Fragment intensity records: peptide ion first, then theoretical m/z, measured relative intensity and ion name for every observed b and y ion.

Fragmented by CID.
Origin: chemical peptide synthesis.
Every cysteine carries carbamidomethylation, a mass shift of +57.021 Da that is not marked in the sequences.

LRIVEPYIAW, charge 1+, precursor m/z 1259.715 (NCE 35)
383.2765 5 b3
482.3449 12 b4
552.2817 2 y4
611.3875 100 b5
649.3344 12 y5
708.4403 1 b6
871.5036 14 b7
984.5877 14 b8
1055.6248 37 b9
1146.6306 4 y9

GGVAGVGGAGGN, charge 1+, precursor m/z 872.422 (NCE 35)
247.1037 2 y3
318.1408 4 y4
342.1772 8 b5
375.1623 8 y5
432.1837 100 y6
441.2456 21 b6
498.2671 19 b7
531.2521 28 y7
555.2885 15 b8
588.2736 100 y8
626.3256 77 b9
659.3107 100 y9
683.3471 45 b10
740.3686 89 b11
758.3792 25 y10
815.4006 2 y11

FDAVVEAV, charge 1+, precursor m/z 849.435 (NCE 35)
263.1026 2 b2
334.1397 4 b3
417.2344 6 y4
433.2082 11 b4
516.3028 5 y5
532.2766 22 b5
587.3399 2 y6
661.3192 39 b6
702.3668 2 y7
732.3563 100 b7

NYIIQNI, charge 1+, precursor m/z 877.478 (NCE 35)
278.1135 13 b2
374.2034 44 y3
391.1976 100 b3
487.2875 64 y4
504.2816 58 b4
600.3715 25 y5
632.3402 52 b5
746.3832 93 b6
763.4349 7 y6

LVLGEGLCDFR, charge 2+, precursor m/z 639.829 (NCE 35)
213.1598 10 b2
322.1874 18 y2
326.2438 5 b3
355.6682 2 y5^2
383.2653 2 b4
384.1789 1 y6^2
437.2143 6 y3
448.7002 2 y7^2
512.3079 10 b5
533.7529 100 y9^2
569.3293 5 b6
583.2872 7 y10^2
597.2449 22 y4
682.4134 8 b7
710.3290 9 y5
767.3505 42 y6
842.4440 6 b8
896.3931 11 y7
953.4146 40 y8
957.4710 15 b9
1066.4987 40 y9
1104.5394 4 b10

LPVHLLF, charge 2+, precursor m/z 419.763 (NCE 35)
166.0863 58 y1
211.1441 5 b2
265.1603 3 y4^2
279.1703 8 y2
280.6814 5 b5^2
314.6945 3 y5^2
337.2234 40 b6^2
363.2209 46 y6^2
392.2544 11 y3
447.2714 8 b4
529.3133 4 y4
560.3555 26 b5
628.3817 16 y5
673.4396 100 b6
725.4344 28 y6

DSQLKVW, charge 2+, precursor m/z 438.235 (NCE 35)
203.0663 19 b2
205.0972 79 y1
304.1656 35 y2
331.1248 23 b3
336.1898 13 b6^2
337.2052 58 y5^2
380.7213 16 y6^2
432.2605 100 y3
444.2089 17 b4
545.3446 99 y4
572.3038 22 b5
671.3723 99 b6
673.4032 37 y5
760.4352 1 y6